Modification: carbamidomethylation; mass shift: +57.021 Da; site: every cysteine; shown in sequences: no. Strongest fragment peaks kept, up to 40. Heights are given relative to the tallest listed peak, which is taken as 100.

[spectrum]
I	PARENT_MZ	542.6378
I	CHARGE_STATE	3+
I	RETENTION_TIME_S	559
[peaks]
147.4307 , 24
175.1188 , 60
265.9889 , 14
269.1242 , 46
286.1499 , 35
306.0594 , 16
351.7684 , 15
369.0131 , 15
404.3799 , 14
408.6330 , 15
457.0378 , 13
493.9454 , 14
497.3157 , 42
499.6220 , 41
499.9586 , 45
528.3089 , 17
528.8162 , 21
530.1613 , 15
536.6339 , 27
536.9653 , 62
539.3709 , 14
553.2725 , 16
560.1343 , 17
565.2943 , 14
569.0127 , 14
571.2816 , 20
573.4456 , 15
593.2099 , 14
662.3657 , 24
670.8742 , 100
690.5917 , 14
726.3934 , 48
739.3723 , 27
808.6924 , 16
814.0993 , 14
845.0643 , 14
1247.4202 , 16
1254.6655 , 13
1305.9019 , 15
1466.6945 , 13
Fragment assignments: {"670.8742": "y12^2+", "536.9653": "parent-17^3+", "175.1188": "y1", "726.3934": "b13^2+", "269.1242": "b2-17", "499.9586": "y13^3+ isotope", "497.3157": "y4", "499.6220": "y13^3+", "286.1499": "b2", "739.3723": "b7", "536.6339": "parent-18^3+", "662.3657": "y12-17^2+", "571.2816": "b5", "528.3089": "y9^2+", "553.2725": "b5-18", "565.2943": "b10^2+"}
Top candidate: ERPTSPAPHRPPKR 90%
Stretches of unproven order: P3-S5, P6-A7, P8-R10, P11-K13

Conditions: Sample details: run type: standard. Fragmentation mode: HCD. The peptides are synthetic standards.